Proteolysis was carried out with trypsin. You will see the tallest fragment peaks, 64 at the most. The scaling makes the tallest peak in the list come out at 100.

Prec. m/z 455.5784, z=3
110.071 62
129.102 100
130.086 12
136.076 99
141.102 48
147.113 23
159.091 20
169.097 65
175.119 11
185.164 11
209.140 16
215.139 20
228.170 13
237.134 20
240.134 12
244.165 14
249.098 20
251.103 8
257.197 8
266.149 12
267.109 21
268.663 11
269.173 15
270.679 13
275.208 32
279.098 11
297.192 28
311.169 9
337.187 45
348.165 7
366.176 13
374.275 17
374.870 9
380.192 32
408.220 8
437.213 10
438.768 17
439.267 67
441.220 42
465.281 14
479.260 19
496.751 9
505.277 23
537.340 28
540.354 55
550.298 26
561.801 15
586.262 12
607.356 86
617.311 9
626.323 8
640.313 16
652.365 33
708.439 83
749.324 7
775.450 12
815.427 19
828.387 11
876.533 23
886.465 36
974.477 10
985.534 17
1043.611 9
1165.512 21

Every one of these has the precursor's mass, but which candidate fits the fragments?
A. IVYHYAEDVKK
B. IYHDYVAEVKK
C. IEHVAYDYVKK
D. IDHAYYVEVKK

C; IEHVAYDYVKK.

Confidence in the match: firm, 99%
Assignments:
y1-H2O: 129.102
Imm-Y: 136.076
Imm-H: 110.071
y7: 886.465
y5: 652.365
y2: 275.208
b3: 380.192
y4: 537.340
b5: 550.298
y1: 147.113
a2: 215.139
y6: 815.427
b4: 479.260
y3: 374.275
y8: 985.534
y4(2+): 269.173
y9(2+): 561.801
internal-EHV: 366.176
b4(2+): 240.134
y1-NH3: 130.086
b7: 828.387
internal-EHVA: 437.213
y9(3+): 374.870
y10-H2O(2+): 617.311
y6(2+): 408.220
y10(2+): 626.323
y2-H2O: 257.197
internal-EHV-H2O: 348.165